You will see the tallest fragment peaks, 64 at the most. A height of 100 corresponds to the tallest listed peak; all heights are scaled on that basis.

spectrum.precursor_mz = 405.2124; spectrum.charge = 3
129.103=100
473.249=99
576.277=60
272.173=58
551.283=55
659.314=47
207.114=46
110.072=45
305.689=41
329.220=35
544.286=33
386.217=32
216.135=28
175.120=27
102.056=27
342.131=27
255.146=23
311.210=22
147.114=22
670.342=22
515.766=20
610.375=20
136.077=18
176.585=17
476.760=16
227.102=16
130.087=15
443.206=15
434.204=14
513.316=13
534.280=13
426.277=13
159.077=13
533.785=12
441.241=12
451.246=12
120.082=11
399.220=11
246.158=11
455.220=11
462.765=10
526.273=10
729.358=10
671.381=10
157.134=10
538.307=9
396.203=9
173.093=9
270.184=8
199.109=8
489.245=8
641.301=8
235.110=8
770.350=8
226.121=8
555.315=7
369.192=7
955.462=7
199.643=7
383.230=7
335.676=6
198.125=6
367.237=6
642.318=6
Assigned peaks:
ion	m/z
y1 +R	175.120
y2 +P	272.173
y3 +N	386.217
y4 +S	473.249
y5 +A	544.286
y6 +D	659.314
y8(2+) +PE	443.206
b2 +SK	216.135
b3 +L	329.220
b4 +P	426.277
b5 +E	555.315
b6 +D	670.342
b6(2+)	335.676
y2-NH3	255.146
y3-NH3	369.192
y5-H2O	526.273
y6-H2O	641.301
y7-H2O	770.350
y8-H2O(2+)	434.204
b2-H2O	198.125
b2-NH3	199.109
b3-H2O	311.210
internal-PED	342.131
internal-LPED	455.220
imm(E)	102.056
ID: SKLPEDASNPR
Confidence in the match: 99%
Also possible: none found
Modified residues: none | Monoisotopic mass: 1212.6099 Da | Matched intensity: 45% | Cleavages seen: 9 of 10 | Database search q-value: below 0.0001 | Measured neutral mass: 1212.615 Da

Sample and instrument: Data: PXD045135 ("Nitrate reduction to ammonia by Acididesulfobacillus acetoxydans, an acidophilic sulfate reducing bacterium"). Taxonomy: Acididesulfobacillus acetoxydans. Sample conditions: strain: DSM 29876; material: cells; medium: anoxic basal medium with glycerol and yeast extract; time: mid-exponential phase; treatment: sulfate as electron acceptor (20 mM sulfate). Protease used: trypsin. Measured on Orbitrap Exploris 480 (HCD).